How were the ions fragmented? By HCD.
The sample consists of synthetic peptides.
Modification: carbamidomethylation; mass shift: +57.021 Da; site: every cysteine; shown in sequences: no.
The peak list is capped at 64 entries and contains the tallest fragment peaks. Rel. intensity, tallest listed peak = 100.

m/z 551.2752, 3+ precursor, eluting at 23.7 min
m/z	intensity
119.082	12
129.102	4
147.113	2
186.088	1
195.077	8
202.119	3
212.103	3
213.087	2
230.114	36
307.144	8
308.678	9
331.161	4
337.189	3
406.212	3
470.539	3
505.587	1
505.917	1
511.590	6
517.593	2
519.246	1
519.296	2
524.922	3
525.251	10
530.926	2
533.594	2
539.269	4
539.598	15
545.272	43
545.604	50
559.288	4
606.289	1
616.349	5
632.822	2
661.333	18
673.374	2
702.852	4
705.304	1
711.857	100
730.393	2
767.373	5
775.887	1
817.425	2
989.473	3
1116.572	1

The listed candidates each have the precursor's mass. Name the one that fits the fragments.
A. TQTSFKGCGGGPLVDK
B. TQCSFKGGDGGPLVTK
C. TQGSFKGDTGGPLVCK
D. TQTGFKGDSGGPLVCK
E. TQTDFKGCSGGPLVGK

Pick D, TQTGFKGDSGGPLVCK. Matches (b and y ions) = 6 for A, 4 for B, 12 for C, 18 for D and 6 for E.

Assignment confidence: very high, 99%
Peak assignments: y1-H2O (129.102), y1 (147.113), a2 (202.119), b2-H2O (212.103), b2-NH3 (213.087), b2 (230.114), y2 (307.144), y5++ (308.678), b3 (331.161), y6++ (337.189), y3 (406.212), y15+++ (517.593), y4 (519.296), precursor-H2O+++ (545.272), precursor-NH3+++ (545.604), y11++ (559.288), y5 (616.349), y12++ (632.822), y13++ (661.333), y6 (673.374), y14-H2O++ (702.852), y14++ (711.857), y7 (730.393), y15-NH3++ (767.373), y15++ (775.887), y8 (817.425), y10 (989.473)